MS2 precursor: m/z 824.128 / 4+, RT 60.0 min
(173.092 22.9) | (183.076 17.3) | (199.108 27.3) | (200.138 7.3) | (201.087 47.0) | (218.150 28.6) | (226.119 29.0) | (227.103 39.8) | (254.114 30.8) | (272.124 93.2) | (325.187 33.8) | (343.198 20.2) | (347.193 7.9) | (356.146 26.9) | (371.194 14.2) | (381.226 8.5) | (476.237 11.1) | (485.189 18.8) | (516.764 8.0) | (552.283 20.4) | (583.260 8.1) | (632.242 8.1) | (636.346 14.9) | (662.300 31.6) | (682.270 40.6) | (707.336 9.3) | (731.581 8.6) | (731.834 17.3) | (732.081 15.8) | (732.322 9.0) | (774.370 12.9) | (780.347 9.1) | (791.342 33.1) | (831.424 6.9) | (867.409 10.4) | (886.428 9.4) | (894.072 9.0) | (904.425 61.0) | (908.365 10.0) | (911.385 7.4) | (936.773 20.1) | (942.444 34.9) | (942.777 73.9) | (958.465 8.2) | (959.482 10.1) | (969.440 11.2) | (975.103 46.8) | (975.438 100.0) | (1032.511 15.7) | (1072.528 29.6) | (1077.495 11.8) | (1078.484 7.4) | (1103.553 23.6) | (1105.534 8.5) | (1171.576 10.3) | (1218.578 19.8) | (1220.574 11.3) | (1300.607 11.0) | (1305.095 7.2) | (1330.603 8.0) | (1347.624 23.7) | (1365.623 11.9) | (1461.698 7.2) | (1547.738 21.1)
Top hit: EAAVPEEEGGT(+79.97)PEKEISIEDAKLEGEEEAK, probability 99%
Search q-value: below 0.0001; Organism: Mus musculus; Measured neutral mass: 3292.483 Da; Order taken from the database: E1-A2, P5-T11, P12-E13, K14-I16, S17-I18, G25-E26, A29-K30
Labelled peaks:
975.44 y26(3+) isotope
272.12 b3
904.43 y8
201.09 b2
975.10 y26(3+)
227.10 internal PE
791.34 y7
662.30 y6
254.11 b3-H2O
1072.53 y19(2+)
218.15 y2
199.11 internal PE-CO
356.15 internal PEE
1347.62 y12
1103.55 y10
173.09 a2
1547.74 y14
552.28 y10(2+)
343.20 a4
1218.58 y11
485.19 internal PEEE
183.08 b2-H2O
1032.51 y9
371.19 b4
774.37 y14(2+)
476.24 y4
959.48 y17(2+)
886.43 y8-H2O
516.76 y9(2+)
1330.60 y12-NH3
347.19 y3
200.14 y2-H2O

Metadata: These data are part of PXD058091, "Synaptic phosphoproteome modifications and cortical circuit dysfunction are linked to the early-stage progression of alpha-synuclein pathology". Species sampled: Mus musculus. Experimental condition: strain: C57; material: sensorimotor cortex homogenate; treatment: alpha-synuclein preformed fibrils; time: 3 months post-injection; extract: phosphopeptide enrichment (PolyMAC). Protease for the digest: trypsin. Recorded with HCD fragmentation (instrument: Orbitrap Fusion Lumos).